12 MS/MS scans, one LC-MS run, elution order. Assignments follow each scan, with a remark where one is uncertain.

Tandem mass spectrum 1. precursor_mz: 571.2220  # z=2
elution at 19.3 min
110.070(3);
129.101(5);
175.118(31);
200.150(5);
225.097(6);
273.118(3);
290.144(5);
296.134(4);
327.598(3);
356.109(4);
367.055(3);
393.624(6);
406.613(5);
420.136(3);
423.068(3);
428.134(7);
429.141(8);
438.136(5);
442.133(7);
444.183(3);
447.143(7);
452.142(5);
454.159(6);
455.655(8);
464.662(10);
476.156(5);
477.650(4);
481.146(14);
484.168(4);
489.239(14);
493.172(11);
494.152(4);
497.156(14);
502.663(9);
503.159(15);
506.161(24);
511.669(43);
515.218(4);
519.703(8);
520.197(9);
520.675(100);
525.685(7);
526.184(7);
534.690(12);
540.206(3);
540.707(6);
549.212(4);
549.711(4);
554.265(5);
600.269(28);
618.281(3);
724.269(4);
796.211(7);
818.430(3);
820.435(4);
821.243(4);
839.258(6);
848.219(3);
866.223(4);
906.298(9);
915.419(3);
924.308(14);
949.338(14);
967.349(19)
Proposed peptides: no reliable match

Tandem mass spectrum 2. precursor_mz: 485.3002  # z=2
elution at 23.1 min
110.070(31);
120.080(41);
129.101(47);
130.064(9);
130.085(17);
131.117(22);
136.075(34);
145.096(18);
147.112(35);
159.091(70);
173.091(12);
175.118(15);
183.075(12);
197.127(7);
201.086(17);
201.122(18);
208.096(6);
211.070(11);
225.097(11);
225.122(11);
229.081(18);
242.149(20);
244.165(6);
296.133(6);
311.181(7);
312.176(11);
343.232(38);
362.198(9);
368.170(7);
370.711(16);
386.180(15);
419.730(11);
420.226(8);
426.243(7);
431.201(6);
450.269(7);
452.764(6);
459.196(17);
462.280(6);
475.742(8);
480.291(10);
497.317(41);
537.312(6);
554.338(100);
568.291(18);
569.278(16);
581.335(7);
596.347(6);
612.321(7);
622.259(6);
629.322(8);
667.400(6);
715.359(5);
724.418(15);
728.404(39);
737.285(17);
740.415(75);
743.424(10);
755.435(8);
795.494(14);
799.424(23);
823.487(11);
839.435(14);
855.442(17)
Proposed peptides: {"LRHLFGVK": "weak"}
Interpreted peaks: 129.101 is y1-H2O | 120.080 is immonium F | 147.112 is y1 | 110.070 is immonium H | 130.085 is y1-NH3 | 724.418 is b6 | 795.494 is a7 | 823.487 is b7 | 450.269 is y4 | 667.400 is b5
Likely interfering peptide: HSAYYDFGAQHR, charge 3, m/z 484.55; its peaks: 175.118 is y1 | 225.097 is b2 | 296.133 is b3 | 312.176 is y2 | 459.196 is b4 | 568.291 is y5 | 622.259 is b5 | 715.359 is y6 | 737.285 is b6

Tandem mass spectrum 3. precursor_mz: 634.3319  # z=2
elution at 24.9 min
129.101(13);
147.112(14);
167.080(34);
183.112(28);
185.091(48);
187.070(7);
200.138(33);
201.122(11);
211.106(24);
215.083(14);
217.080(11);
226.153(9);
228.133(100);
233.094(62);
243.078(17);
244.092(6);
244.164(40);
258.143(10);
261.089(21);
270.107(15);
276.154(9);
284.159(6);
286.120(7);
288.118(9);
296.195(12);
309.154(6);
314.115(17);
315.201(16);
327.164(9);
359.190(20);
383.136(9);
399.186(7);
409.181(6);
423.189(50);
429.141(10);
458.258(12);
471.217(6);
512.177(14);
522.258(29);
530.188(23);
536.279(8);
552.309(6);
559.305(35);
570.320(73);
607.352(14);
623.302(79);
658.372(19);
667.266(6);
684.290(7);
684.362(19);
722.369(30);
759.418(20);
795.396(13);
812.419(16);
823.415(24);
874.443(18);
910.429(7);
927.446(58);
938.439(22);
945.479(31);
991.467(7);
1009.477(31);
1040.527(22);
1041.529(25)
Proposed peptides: {"LNIKHEEQEK": "weak"}
Interpreted peaks: 228.133 is b2 | 927.446 is y7 | 200.138 is a2 | 1041.529 is y8+i | 211.106 is b2-NH3 | 1040.527 is y8 | 147.112 is y1 | 129.101 is y1-H2O | 258.143 is y2-H2O | 276.154 is y2

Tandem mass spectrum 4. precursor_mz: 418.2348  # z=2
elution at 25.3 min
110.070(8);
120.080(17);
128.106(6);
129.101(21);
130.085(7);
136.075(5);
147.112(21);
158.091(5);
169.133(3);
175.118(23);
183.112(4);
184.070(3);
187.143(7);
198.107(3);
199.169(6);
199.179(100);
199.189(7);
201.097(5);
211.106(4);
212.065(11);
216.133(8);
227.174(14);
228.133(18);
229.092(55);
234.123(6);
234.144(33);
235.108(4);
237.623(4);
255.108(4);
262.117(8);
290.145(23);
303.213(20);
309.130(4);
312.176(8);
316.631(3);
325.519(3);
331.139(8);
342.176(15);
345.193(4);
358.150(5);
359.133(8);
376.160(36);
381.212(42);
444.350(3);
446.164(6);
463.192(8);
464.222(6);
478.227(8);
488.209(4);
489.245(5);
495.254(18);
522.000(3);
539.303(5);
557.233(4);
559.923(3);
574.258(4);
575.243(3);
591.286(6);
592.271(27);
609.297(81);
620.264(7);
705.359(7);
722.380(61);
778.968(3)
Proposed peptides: {"LLNNFSK": "very strong"}
Interpreted peaks: 199.179 is a2 | 609.297 is y5 | 722.380 is y6 | 229.092 is internal NN | 381.212 is y3 | 376.160 is internal NNF | 234.144 is y2 | 592.271 is y5-NH3 | 129.101 is y1-H2O | 147.112 is y1 | 228.133 is internal LN | 495.254 is y4 | 120.080 is immonium F | 342.176 is internal LNN | 227.174 is b2 | 478.227 is y4-NH3 | 463.192 is internal NNFS | 262.117 is internal NF | 216.133 is y2-H2O | 705.359 is y6-NH3 | 130.085 is y1-NH3 | 234.123 is internal NF-CO | 591.286 is y5-H2O | 201.097 is internal NN-CO | 489.245 is internal LNNF | 235.108 is internal FS

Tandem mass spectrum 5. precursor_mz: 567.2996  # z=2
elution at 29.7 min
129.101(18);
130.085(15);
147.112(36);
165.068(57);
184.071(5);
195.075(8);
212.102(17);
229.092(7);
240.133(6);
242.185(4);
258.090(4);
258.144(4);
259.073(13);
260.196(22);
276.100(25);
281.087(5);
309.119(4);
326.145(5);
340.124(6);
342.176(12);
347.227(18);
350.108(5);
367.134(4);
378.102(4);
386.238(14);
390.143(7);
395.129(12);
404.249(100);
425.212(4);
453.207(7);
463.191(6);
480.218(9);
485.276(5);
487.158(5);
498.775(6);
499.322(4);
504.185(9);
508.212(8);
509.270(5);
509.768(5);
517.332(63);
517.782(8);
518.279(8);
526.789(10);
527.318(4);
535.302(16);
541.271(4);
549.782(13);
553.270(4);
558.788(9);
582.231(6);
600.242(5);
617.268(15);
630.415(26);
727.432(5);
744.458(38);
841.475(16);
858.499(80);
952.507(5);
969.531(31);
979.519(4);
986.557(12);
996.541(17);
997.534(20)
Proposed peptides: no reliable match

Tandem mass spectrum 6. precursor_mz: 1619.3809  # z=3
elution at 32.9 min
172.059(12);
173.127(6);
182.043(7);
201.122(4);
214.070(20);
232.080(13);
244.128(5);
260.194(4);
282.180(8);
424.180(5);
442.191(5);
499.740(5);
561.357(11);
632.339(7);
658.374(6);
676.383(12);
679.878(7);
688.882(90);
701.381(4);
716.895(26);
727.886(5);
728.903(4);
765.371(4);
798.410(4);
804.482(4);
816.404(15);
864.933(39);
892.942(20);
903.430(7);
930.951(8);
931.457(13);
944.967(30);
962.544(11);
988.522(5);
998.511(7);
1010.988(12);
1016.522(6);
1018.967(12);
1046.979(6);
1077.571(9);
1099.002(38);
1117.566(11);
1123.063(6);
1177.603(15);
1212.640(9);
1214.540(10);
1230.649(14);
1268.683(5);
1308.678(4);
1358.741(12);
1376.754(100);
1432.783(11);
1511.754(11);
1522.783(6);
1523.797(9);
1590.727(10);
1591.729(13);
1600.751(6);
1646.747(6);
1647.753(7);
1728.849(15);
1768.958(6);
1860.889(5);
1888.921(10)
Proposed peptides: no peptide assigned

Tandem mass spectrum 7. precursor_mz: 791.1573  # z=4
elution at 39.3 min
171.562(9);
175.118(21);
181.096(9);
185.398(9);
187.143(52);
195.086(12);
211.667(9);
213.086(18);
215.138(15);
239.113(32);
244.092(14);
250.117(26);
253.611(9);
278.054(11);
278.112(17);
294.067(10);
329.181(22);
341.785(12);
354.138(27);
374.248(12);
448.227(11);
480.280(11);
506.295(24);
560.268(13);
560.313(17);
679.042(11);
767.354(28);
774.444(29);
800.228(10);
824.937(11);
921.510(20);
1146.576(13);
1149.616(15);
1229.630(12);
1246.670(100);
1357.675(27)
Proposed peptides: none found
Seems to contain ions of: TINYINENYPDIFTIADAKR, charge 3, m/z 791.06; its peaks: 175.118 is y1 | 215.138 is b2 | 329.181 is b3 | 374.248 is y3 | 560.313 is y5 | 774.444 is y7 | 921.510 is y8

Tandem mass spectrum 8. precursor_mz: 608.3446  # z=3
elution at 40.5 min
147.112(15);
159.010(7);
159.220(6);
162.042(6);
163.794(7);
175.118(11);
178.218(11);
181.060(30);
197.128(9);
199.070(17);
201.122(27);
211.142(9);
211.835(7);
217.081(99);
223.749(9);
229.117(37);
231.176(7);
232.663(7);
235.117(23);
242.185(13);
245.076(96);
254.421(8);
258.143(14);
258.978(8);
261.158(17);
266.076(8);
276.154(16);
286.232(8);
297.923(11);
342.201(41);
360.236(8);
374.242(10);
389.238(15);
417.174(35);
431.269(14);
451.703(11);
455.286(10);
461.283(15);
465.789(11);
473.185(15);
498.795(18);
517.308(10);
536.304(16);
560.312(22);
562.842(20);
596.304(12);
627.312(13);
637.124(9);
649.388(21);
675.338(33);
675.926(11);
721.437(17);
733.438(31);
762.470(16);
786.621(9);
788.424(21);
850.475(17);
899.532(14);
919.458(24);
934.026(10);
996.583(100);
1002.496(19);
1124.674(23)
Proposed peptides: no reliable match

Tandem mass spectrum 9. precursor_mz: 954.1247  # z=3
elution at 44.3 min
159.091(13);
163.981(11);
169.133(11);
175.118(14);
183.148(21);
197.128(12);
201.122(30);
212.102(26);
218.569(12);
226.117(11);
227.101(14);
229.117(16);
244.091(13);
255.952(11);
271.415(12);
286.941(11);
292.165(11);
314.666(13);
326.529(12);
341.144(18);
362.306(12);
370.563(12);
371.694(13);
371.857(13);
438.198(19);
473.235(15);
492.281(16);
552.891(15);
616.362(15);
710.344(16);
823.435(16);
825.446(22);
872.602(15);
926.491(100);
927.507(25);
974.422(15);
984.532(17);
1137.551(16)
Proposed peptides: unknown

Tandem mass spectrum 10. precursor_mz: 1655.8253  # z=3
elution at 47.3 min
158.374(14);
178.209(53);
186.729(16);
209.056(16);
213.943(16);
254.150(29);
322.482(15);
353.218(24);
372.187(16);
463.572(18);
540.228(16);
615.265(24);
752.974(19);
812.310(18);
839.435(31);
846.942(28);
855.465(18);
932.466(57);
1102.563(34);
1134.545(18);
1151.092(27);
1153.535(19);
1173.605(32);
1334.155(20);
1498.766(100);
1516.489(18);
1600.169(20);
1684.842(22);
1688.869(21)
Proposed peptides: none found

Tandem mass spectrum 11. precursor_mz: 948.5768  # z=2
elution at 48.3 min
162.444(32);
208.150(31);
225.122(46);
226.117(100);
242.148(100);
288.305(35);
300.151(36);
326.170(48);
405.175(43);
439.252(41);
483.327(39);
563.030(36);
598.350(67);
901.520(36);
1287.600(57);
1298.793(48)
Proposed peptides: {"IQKIDPDLIVLAGFLLK": "weak"}
Interpreted peaks: 242.148 is b2 | 598.350 is b5 | 326.170 is internal IDP | 1298.793 is y12 | 225.122 is b2-NH3 | 439.252 is internal PDLI | 483.327 is b4

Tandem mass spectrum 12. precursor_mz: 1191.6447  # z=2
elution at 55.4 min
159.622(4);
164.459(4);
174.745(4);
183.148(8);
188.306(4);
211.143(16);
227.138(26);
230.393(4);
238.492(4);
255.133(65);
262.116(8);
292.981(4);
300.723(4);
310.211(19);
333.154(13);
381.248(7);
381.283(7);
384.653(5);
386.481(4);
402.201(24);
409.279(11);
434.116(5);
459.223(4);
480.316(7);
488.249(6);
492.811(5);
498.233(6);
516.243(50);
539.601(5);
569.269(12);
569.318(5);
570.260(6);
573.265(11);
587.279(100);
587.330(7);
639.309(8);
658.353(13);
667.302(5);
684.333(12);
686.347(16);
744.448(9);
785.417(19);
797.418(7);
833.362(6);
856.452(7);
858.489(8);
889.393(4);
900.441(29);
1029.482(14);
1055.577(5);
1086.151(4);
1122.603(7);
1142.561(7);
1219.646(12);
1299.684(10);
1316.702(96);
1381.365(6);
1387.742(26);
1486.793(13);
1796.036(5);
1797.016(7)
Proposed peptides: not identified

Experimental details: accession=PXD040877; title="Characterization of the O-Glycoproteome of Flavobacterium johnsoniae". The sample was obtained from Flavobacterium johnsoniae UW101. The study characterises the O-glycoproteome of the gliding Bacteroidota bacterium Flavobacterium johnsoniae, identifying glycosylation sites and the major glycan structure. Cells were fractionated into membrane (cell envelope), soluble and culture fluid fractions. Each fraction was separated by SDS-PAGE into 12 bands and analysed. Conditions of this sample: strain: UW101; material: soluble fraction; extract: SDS-PAGE gel bands, trypsin digest. Digested with trypsin. Data acquired on Orbitrap Fusion Lumos.